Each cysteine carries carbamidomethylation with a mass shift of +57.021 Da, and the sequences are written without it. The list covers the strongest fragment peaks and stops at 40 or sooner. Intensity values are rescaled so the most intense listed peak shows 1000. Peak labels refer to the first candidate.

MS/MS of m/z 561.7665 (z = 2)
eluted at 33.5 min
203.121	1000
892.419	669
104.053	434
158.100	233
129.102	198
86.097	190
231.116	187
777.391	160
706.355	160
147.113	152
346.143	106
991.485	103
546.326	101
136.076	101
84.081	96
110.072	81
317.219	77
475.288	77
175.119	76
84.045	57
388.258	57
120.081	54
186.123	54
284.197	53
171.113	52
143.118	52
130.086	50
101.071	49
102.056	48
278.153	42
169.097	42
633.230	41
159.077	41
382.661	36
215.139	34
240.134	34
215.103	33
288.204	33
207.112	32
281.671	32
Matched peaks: a2 (203.121), y9 (892.419), immonium M (104.053), y1-H2O (129.102), immonium L/I (86.097), b2 (231.116), y8 (777.391), y7 (706.355), y1 (147.113), b3 (346.143), y10 (991.485), y6 (546.326), immonium K-NH3 (84.081), y3 (317.219), y5 (475.288), y4 (388.258), int GI (171.113), int GI-CO (143.118), y1-NH3 (130.086), int AS (159.077), int VD (215.103)
Likeliest peptide: MVDACASAGIK
Confidence: 99%
PTMs: only the fixed ones
Monoisotopic mass: 1121.5209 Da
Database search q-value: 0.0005
Observed mass: 1121.518 Da

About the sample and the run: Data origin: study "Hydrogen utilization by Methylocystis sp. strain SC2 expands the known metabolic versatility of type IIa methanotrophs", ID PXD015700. The sample analysed here came from Methylocystis hydrogenophila. Cell pellets lysed by sonication in 2% sodium deoxycholate with TCEP at 95 °C, alkylated with iodoacetamide, digested with LysC and trypsin, SDC removed with TFA, C18 desalted; label-free LC-MS/MS on Q Exactive. Conditions of this sample: strain: SC2; material: cells. Enzyme: trypsin. The measurements were made on Q Exactive.